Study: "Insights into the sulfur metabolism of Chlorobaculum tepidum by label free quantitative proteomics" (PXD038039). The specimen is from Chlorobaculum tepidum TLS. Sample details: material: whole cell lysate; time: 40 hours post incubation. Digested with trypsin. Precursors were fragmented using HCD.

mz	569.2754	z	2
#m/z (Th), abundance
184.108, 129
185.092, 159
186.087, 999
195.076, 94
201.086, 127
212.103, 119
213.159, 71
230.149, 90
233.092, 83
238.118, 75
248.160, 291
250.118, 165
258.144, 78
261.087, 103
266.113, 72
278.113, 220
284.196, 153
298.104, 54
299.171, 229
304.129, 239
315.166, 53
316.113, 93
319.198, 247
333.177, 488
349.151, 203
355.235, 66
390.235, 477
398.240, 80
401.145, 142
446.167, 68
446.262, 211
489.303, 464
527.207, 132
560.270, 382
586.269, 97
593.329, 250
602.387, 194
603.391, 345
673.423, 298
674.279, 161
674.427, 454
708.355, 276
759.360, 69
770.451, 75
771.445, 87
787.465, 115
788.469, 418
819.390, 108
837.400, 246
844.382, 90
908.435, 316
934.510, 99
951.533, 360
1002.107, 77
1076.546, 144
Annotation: y3+ 333.177, precursor-H2O++ 560.270, y8+ 908.435, y6+ 708.355, y5+ 593.329, y7+ 837.400, y4+ 446.262, b6-H2O+ 674.279, b5-H2O+ 527.207, b2-H2O+ 212.103, y7-H2O+ 819.390, int(AED) 316.113, b8-H2O+ 844.382, y2-H2O+ 258.144, int(AED-H2O) 298.104, y3-H2O+ 315.166
Putative peptide: QTAEDFLGEK
How sure: confident, 99%
Chemical formula: C49H76N12O19
Monoisotopic mass: 1136.5350 Da
Mass error: +1.1 ppm
Taxon: Chlorobaculum tepidum
Precursor neutral mass: 1136.536 Da
Stretches of unproven order: Q1-T2, G8-K10
Likely interfering peptide: ANYNALVAATK [z=2] - b2+ 186.087, y2+ 248.160, y3+ 319.198, b3+ 349.151, y4+ 390.235, y5+ 489.303, y6+ 602.387, y7+ 673.423, y8+ 787.465